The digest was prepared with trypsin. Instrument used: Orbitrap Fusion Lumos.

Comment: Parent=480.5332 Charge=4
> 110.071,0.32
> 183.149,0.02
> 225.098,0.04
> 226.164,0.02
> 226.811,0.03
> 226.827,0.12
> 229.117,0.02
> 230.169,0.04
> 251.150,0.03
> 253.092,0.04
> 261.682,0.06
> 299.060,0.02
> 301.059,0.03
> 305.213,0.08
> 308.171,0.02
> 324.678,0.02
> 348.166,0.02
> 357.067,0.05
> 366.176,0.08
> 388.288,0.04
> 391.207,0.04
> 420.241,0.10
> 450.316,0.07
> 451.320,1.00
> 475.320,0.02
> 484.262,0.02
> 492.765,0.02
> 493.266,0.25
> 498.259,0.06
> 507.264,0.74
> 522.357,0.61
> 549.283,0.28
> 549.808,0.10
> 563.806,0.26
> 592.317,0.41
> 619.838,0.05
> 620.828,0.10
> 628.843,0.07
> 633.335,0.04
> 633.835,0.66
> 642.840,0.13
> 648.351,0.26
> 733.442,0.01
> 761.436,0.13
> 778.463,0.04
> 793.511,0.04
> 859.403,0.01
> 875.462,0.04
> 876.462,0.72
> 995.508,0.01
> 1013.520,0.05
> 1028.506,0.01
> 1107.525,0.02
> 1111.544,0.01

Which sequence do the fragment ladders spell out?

The precursor ion at m/z 480.5332 carries charge 4+, so its neutral mass is 1918.104 Da.

Beginning at water plus a proton (19.018), read the y ions from the C-terminus:
y1 451.320: +432.302 = K(+304.21)
y2 522.357: +71.037 = A
y? 793.511: +271.154 = unidentified residues
Gap from the last y ion to MH+: 1125.60 = unidentified residues

With a proton (1.007) as the starting point, the b ladder from the N-terminus reads:
b1 420.241: +419.234 = D with the terminal +304.21
b2 549.283: +129.042 = E
b3 648.351: +99.068 = V
b4 761.436: +113.085 = L/I
b5 876.462: +115.026 = D
b6 1013.520: +137.058 = H

Across the two ladders, b 1013.520 to the complement of y 793.511: 113.09 = L/I

So far the sequence reads (+304.21)-DEVLDHL[271.154 Da]AK(+304.21), with masses in place of the unread parts. L = Leu or Ile.

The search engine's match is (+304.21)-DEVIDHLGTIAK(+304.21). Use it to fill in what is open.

271.154 = GTI (calculated 271.153)
Whole peptide: calculated 1918.102 Da, measured 1918.104.

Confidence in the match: confident, 99%
Fragment annotation: 451.32: y1, 226.16: y1++, 522.36: y2, 261.68: y2++, 793.51: y5, 420.24: b1, 549.28: b2, 648.35: b3, 761.44: b4, 876.46: b5, 1013.52: b6, 507.26: b6++, 563.81: b7++, 592.32: b8++, 642.84: b9++, 995.51: b6-H2O, 498.26: b6-H2O++, 633.84: b9-H2O++, 733.44: a4, 225.10: DH-CO internal, 229.12: EV internal, 251.15: HL internal, 253.09: DH internal, 308.17: HLG internal, 366.18: IDH internal, 110.07: H immonium, 305.21: cleaved tag